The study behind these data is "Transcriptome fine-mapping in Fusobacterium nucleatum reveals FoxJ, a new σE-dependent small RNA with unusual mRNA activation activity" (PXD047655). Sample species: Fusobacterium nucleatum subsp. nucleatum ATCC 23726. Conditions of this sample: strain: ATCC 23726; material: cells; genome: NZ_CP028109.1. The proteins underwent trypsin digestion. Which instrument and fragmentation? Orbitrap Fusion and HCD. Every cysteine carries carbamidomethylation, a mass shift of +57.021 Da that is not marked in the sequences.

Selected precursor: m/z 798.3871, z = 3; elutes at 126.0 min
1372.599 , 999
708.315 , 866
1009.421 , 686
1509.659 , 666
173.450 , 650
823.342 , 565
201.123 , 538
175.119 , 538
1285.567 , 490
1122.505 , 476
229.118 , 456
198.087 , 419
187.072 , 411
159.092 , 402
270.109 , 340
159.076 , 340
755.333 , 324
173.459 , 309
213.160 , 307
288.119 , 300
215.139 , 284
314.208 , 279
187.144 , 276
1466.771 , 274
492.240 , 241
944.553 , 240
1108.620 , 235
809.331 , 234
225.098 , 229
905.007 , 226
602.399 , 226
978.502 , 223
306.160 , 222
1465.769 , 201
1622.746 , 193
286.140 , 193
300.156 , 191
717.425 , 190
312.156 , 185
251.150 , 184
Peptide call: GTGETIVLIHSYLWDSEMWR 90%
Mods: none
Calculated monoisotopic mass: 2392.1522 Da
Intensity explained: 67%
Bond coverage: 11 of 19
From protein: Hydrolase, alpha/beta domain protein (HMPREF0397_0973, D5RCN8)
Neutral mass: 2392.139 Da
Residues whose order the peaks leave open: G1-T2, G3-L8, S16-E17, M18-W19
Interpreted peaks:
mz,ion
175.119,y1 +R
492.240,y3 +MW
708.315,y5 +SE
823.342,y6 +D
1009.421,y7 +W
1122.505,y8 +L
1285.567,y9 +Y
1372.599,y10 +S
1509.659,y11 +H
755.333,y11²⁺
1622.746,y12 +I
159.076,b2 +GT
198.087,b3-H2O
187.072,int GE
187.144,int TI-CO
213.160,int IV
215.139,int TI
225.098,int HS
251.150,int IH
270.109,int TGE-H2O
288.119,int TGE
314.208,int TIV
159.092,imm. W